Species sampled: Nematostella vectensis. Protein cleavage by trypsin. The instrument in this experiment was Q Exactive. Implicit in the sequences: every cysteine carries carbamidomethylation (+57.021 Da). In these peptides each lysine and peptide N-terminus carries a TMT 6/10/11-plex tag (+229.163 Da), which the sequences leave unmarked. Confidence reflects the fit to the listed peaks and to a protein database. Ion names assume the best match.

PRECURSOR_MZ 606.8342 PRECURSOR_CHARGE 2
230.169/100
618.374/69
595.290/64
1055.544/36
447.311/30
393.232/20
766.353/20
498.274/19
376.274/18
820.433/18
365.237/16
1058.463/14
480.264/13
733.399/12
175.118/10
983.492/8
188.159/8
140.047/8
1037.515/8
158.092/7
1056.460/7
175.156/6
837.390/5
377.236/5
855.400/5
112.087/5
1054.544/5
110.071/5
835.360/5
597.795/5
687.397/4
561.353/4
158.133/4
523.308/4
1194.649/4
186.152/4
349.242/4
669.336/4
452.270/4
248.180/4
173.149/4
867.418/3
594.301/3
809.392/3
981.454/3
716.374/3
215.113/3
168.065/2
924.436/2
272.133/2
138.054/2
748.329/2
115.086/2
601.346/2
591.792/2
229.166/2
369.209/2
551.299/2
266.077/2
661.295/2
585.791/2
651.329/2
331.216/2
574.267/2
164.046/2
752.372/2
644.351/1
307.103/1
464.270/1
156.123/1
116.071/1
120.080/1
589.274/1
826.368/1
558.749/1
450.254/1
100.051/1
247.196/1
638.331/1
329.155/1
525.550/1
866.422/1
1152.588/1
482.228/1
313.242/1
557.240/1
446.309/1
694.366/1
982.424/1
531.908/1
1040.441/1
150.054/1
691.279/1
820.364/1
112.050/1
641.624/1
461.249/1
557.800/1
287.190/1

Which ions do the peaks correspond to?
376.274 y1 | 447.311 y2 | 561.353 y3 | 618.374 y4 | 733.399 y5 | 820.433 y6 | 393.232 b1 | 480.264 b2 | 595.290 b3 | 766.353 b5 | 837.390 b6 | 601.346 y4-NH3 | 716.374 y5-NH3 | 820.364 b6-NH3 | 365.237 a1 | 452.270 a2 | 809.392 a6 | 230.169 cleaved tag

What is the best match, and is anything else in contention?
YSN[Deamidated]GNAK (confident, 99%)

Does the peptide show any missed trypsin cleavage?
None were missed.